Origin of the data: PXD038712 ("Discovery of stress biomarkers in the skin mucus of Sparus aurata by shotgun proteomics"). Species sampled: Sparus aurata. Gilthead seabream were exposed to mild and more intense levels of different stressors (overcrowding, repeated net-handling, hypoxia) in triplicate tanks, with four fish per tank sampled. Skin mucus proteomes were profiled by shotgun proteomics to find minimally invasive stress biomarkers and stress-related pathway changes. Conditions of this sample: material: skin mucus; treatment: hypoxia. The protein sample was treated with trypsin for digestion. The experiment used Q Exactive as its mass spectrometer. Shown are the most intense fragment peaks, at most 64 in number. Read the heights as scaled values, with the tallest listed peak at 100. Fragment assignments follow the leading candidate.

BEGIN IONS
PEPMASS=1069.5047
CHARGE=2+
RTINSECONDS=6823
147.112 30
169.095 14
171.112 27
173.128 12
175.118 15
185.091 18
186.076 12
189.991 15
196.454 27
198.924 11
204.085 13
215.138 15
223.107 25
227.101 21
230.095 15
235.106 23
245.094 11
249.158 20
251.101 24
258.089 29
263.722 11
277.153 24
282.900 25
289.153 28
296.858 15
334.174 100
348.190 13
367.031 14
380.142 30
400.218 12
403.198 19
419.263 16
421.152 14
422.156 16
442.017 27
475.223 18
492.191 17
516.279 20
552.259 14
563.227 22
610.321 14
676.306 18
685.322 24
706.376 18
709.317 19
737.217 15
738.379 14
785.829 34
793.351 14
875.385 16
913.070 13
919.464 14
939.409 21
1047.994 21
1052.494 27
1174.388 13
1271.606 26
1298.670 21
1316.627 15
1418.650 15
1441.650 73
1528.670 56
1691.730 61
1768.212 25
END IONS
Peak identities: 147.11 [y1 +K]; 709.32 [y6]; 939.41 [y8 +ET]; 1052.49 [y9 +I]; 1441.65 [y12 +PEY]; 1528.67 [y13 +S]; 1691.73 [y14 +Y]; 171.11 [b2 +VA]; 334.17 [b3 +Y]; 610.32 [b5 +IY]; 793.35 [y7-NH3]; 348.19 [int. AYI]
Interpretation: VAYIYSPEYIETC(+57.02)DSLSK
P(correct): 0.99
PTMs: carbamidomethylation on C13 | Monoisotopic mass: 2136.9925 Da | Matched intensity: 32% | Cleavages seen: 9 of 17 | Species: Sparus aurata | Residues whose order the peaks leave open: V1-A2, P7-Y9, E11-T12, C13-S17